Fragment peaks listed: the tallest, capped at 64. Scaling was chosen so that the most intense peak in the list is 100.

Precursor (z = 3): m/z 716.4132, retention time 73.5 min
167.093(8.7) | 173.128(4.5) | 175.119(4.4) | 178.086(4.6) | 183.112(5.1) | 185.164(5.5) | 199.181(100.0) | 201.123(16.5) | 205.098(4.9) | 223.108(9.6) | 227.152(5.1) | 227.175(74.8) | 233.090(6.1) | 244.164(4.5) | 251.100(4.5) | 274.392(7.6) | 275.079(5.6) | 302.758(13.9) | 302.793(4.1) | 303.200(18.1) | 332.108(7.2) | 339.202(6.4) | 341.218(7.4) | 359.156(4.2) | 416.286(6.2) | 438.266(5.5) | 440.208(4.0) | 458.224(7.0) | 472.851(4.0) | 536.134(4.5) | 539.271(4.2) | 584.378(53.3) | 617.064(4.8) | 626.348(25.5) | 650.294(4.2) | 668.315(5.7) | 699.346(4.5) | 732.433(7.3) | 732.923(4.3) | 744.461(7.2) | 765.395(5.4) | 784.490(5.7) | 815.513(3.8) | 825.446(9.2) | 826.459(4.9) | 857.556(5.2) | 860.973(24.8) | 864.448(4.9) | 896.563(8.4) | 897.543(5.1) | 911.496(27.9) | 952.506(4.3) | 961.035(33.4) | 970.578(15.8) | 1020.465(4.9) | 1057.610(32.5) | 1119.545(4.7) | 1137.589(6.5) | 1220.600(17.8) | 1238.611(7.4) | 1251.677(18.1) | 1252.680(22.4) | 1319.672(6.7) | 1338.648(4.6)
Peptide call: ILVTAADVIH[+57.0215]SWTVPALGVK
Confidence: very likely
Monoisotopic mass: 2146.2150 Da | Precursor mass error: +1.3 ppm | Intensity explained: 69% | Cleavages seen: 13 of 19 | Measured neutral mass: 2146.218 Da | Order taken from the database: A6-D7, V8-I9, T13-V14, G18-K20
Annotation:
a2: 199.181
b2: 227.175
y6: 584.378
y18++: 961.035
y10: 1057.610
y17++: 911.496
y11++: 626.348
y16++: 860.973
y11 iso1: 1252.680
y11: 1251.677
y3: 303.200
internal VT: 201.123
y9: 970.578
y15++: 825.446
internal ALGV: 341.218
y13++: 732.433
internal PALG: 339.202
y4: 416.286
y8: 784.490
internal VT-H2O: 183.112
internal VT-CO: 173.128
y5++: 244.164
y18-NH3++: 952.506
internal TAAD: 359.156

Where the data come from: The sample analysed here came from Drosophila melanogaster. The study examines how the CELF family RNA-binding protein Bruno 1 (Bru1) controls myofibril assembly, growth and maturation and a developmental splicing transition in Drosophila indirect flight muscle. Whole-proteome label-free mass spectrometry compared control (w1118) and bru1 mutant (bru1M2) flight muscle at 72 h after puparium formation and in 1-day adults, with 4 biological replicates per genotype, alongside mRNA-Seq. Recorded for this sample: material: flight muscle. Protein cleavage by trypsin. Fragmentation was carried out by HCD, with Q Exactive HF as the instrument.